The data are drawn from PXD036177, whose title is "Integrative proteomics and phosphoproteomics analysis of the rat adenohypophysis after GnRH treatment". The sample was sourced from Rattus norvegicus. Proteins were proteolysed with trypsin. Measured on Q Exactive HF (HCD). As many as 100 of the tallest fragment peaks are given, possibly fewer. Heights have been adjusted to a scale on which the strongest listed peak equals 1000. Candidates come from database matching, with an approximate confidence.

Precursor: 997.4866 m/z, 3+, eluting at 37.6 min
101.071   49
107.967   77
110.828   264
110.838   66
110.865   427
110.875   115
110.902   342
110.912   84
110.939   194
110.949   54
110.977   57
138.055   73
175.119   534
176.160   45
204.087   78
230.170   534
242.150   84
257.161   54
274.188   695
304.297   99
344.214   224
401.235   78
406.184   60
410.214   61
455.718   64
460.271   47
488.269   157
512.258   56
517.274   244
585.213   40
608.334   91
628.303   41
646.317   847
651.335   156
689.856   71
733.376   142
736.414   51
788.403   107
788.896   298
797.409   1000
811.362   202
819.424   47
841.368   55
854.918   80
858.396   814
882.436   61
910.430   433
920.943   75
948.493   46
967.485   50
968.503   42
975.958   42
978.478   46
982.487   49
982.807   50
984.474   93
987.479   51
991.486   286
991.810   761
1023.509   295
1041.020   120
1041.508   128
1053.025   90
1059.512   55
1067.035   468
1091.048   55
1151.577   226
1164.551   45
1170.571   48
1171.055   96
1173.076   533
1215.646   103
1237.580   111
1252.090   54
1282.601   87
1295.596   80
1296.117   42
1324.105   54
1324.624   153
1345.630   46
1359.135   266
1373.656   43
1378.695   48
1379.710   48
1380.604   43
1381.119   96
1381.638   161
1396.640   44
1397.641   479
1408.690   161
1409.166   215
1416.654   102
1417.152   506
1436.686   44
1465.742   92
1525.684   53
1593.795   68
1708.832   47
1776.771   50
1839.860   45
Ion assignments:
175.119 y1 +R
274.188 y2 +V
517.274 y4 +NE
646.317 y5 +E
858.396 y7 +PD
1215.646 y8 +K[TMT6plex]
608.334 y8^2
1378.695 y9 +Y
689.856 y9^2
1465.742 y10 +S
733.376 y10^2
1593.795 y11 +Q
797.409 y11^2
1708.832 y12 +D
854.918 y12^2
1839.860 y13 +M
984.474 y14^2 +Q
1041.020 y15^2 +L
1170.571 y17^2 +C[Carbamidomethyl]V
1252.090 y18^2 +Y
1295.596 y19^2 +S
1324.105 y20^2 +G
344.214 b1 +[TMT6plex]-N
401.235 b2 +G
488.269 b3 +S
651.335 b4 +Y
811.362 b5 +C[Carbamidomethyl]
910.430 b6 +V
1023.509 b7 +L
1151.577 b8 +Q
1282.601 b9 +M
1397.641 b10 +D
1525.684 b11 +Q
1067.035 b14^2 +SYK[TMT6plex]
1173.076 b16^2 +PD
1237.580 b17^2 +E
1359.135 b19^2 +NE
1408.690 b20^2 +V
257.161 y2-NH3
628.303 y5-H2O
841.368 y7-NH3
788.403 y11-H2O^2
788.896 y11-NH3^2
975.958 y14-NH3^2
1380.604 b10-NH3
1164.551 b16-NH3^2
460.271 a3
882.436 a6
991.486 p-H2O^3
991.810 p-NH3^3
242.150 int(LQ)
585.213 int(PDENE)
101.071 imm(Q)
230.170 whole tag
Likeliest peptide: [TMT6plex]-NGSYC[Carbamidomethyl]VLQMDQSYK[TMT6plex]PDENEVR (confidence 0.99)
Modified residues: a TMT 6/10/11-plex tag on the N-terminus, carbamidomethylation on C5 and a TMT 6/10/11-plex tag on K14
Matched intensity: 72%
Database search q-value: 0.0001
Source protein: Bifunctional purine biosynthesis protein ATIC (Atic, O35567)
Location: 359-379
Protein's organism: Rattus norvegicus
Order taken from the database: P15-D16, N18-E19